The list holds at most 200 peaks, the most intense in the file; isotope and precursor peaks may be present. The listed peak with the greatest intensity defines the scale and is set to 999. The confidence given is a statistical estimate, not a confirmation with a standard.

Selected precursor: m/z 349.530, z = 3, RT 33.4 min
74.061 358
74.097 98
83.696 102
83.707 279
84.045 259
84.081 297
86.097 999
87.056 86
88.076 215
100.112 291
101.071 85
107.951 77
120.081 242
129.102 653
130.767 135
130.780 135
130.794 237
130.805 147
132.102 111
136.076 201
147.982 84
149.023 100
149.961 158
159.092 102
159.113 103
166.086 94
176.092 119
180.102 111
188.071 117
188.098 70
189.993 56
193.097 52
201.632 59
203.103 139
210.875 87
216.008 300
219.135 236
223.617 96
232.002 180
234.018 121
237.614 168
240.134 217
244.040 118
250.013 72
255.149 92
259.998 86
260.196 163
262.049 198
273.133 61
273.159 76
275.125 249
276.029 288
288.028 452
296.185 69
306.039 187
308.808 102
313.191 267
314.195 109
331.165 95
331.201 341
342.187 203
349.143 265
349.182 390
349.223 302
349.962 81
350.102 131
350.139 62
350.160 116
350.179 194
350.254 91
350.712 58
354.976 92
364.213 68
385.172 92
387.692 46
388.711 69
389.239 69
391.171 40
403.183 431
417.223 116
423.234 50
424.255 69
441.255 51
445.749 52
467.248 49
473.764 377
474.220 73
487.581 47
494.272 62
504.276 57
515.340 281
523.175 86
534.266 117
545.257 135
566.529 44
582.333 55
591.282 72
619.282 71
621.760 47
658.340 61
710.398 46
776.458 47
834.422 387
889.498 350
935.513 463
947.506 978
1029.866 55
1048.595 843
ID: HHQAAIEKL - confident
Bonds covered: 7 of 8
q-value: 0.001
Source protein: Pericentrin (PCNT, O95613)
Protein positions: 411-419
Neutral mass: 1045.568 Da
Ion assignments: 86.097 imm(L/I), 403.183 b_3, 84.081 imm(K-NH3), 84.045 imm(E-H2O), 275.125 b_2, 237.614 b_4(2+), 260.196 y_2, 545.257 b_5, 132.102 y_1, 385.172 b_3-H2O, 101.071 imm(Q), 474.220 b_4, 389.239 y_3, 658.340 b_6, 273.133 b_5(2+)

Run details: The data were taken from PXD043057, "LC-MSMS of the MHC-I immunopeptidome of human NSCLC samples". Sample origin: Homo sapiens. Sample conditions: material: lung tumor tissue; clinical group: non-small cell lung carcinoma; extract: MHC class I immunoprecipitation (W6/32), eluted peptides. Peptides analyzed as is, no protease digest. Instrument | orbitrap.